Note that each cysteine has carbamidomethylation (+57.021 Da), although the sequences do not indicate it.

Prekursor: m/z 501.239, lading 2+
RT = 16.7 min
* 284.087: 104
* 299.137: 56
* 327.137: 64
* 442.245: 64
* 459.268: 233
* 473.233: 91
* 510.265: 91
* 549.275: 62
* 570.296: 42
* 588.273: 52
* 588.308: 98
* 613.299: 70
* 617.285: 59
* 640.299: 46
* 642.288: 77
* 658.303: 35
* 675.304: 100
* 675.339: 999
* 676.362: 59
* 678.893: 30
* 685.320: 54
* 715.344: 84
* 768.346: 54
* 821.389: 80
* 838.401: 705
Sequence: YYSENGLR
Est. probability: 0.99
Alternative assignments: nothing close
Calculated mass: 1000.4614 Da | Intensity explained: 64% | Backbone bonds with an ion: 4 of 7 | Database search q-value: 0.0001 | Measured neutral mass: 1000.463 Da
Identified fragments:
a2: 299.14
b2: 327.14
y4: 459.27
y5-H2O: 570.30
y5: 588.31
y6: 675.34
y7: 838.40

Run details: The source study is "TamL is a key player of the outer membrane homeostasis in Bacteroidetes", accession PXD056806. The sample was prepared from Flavobacterium johnsoniae. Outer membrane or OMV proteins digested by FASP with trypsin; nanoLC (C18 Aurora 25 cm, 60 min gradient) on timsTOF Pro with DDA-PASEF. Recorded for this sample: medium: CYE medium. Proteolysis was carried out with trypsin. Acquired on timsTOF Pro.